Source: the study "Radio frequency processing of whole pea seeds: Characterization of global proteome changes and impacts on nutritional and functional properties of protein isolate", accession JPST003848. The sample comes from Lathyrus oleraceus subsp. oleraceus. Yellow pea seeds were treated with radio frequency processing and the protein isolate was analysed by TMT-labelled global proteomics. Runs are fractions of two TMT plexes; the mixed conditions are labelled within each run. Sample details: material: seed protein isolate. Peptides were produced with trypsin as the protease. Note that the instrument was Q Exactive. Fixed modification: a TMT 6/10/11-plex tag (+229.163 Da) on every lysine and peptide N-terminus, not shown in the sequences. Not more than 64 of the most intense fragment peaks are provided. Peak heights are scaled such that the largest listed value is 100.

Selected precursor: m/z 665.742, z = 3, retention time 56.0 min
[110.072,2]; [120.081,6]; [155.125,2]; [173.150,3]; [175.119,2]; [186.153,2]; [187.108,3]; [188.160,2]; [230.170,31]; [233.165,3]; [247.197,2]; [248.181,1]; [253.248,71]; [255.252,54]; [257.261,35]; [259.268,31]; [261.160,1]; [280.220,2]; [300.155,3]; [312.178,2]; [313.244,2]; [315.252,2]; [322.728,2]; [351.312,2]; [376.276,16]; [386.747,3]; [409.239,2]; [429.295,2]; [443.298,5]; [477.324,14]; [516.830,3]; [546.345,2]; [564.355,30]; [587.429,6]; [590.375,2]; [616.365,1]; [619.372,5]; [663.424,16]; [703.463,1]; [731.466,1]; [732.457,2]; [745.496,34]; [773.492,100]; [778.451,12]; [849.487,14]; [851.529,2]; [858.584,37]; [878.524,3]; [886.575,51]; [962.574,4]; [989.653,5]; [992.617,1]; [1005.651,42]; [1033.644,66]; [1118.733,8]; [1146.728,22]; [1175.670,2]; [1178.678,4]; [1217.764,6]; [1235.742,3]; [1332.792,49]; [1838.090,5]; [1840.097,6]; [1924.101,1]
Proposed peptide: KGEIFLADVSTK
Estimated confidence: 99%
Close rivals: none
PTMs: only the fixed ones
Chemical formula: C83[13C]12H158N17[15N]3O25
Calculated mass: 1994.2021 Da
Share of listed intensity explained: 68%
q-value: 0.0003
Source protein: Uncharacterized protein (KIW84_043896, A0A9D4XIS5)
Position in protein: 48-59
Taxon: Pisum sativum
Order not shown by the fragments: none
Ions assigned:
* 376.276 = y1
* 477.324 = y2
* 564.355 = y3
* 663.424 = y4
* 778.451 = y5
* 849.487 = y6
* 962.574 = y7
* 587.429 = b1
* 322.728 = b2^2
* 773.492 = b3
* 886.575 = b4
* 1033.644 = b5
* 1146.728 = b6
* 1217.764 = b7
* 1332.792 = b8
* 546.345 = y3-H2O
* 745.496 = a3
* 858.584 = a4
* 1005.651 = a5
* 1118.733 = a6
* 187.108 = int. VS
* 233.165 = int. IF-CO
* 261.160 = int. IF
* 300.155 = int. GEI
* 120.081 = imm F
* 230.170 = tag ion